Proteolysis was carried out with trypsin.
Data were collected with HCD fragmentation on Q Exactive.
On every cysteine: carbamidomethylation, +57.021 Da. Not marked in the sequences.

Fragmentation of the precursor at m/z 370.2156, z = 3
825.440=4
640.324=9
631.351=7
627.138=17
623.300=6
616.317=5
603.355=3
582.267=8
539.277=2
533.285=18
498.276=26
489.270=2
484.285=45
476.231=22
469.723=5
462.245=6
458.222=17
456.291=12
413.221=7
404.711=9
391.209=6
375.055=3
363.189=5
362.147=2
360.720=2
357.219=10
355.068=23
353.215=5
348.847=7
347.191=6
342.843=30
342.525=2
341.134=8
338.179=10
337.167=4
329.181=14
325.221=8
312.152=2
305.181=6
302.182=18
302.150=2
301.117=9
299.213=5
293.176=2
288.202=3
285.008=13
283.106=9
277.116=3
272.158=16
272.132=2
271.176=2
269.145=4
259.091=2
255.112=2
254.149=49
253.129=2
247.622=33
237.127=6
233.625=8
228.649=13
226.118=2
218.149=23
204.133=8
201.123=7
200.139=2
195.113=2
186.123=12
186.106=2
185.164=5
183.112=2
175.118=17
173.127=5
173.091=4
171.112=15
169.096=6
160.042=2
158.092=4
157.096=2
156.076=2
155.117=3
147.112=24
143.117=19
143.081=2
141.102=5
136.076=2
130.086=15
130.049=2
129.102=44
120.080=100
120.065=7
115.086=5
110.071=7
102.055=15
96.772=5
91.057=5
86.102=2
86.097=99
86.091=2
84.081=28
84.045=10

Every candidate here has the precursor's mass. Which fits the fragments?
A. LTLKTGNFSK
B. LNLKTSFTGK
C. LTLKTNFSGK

B, sequence LNLKTSFTGK.

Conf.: 99%
Peak labels: 84.081 [immonium K-NH3], 86.097 [immonium L/I], 120.080 [immonium F], 129.102 [y1-H2O+], 130.086 [y1-NH3+], 147.112 [y1+], 186.123 [y2-H2O+], 200.139 [a2+], 204.133 [y2+], 305.181 [y3+], 312.152 [y6-NH3++], 489.270 [y9-H2O++], 498.276 [y9++], 539.277 [y5+], 623.300 [y6-NH3+], 640.324 [y6+]
Further peaks fit a co-eluting peptide: VRDLFEEAK/3 at m/z 369.53, with 218.149 [y2+], 347.191 [y3+], 476.231 [y4+], 484.285 [b4+], 631.351 [b5+]